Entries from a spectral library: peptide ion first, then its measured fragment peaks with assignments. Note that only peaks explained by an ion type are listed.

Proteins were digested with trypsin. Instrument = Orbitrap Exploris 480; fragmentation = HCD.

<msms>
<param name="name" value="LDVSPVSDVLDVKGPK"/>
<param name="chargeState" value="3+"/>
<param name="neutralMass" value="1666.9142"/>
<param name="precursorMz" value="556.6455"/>
<Mz>129.1012 130.0850 147.1117 201.1219 211.1067 229.1167 244.1644 284.1593 301.1850 302.1319 313.1845 328.1832 399.1823 429.2765 528.3461 627.3546 643.3732 670.8687 756.4573 855.5211 970.5429 1057.5800 1156.6521 1253.6913</Mz>
<rel>9498 2595 5100 7307 2798 7332 2056 2100 2605 1286 1562 1457 2057 1308 1417 5095 2336 1285 3528 1578 2869 10000 2004 1785</rel>
<label>"y1-H2O" "y1-NH3" "y1" "a2" "b2-H2O" "b2" "y2" "y3-NH3" "y3" "int DVS" "y6-H2O(2+)" "b3" "int DVSP" "y4" "y5" "y12(2+)" "y6" "y13(2+)" "y7" "y8" "y9" "y10" "y11" "y12"</label>
</msms>
Certainty: 99%

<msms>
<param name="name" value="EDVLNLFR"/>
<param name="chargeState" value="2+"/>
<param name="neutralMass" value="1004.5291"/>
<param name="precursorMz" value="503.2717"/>
<Mz>120.0805 175.1184 217.0806 227.0649 245.0760 305.1592 322.1855 326.1320 344.1437 435.2704 532.2889 549.3116 645.3679 662.3950 761.4626 876.4852</Mz>
<rel>4613 4297 1754 3171 5514 981 2011 698 962 3048 1863 10000 1167 9684 2930 1082</rel>
<label>"imm. F" "y1" "a2" "b2-H2O" "b2" "y2-NH3" "y2" "b3-H2O" "b3" "y3" "y4-NH3" "y4" "y5-NH3" "y5" "y6" "y7"</label>
</msms>
Certainty: 99%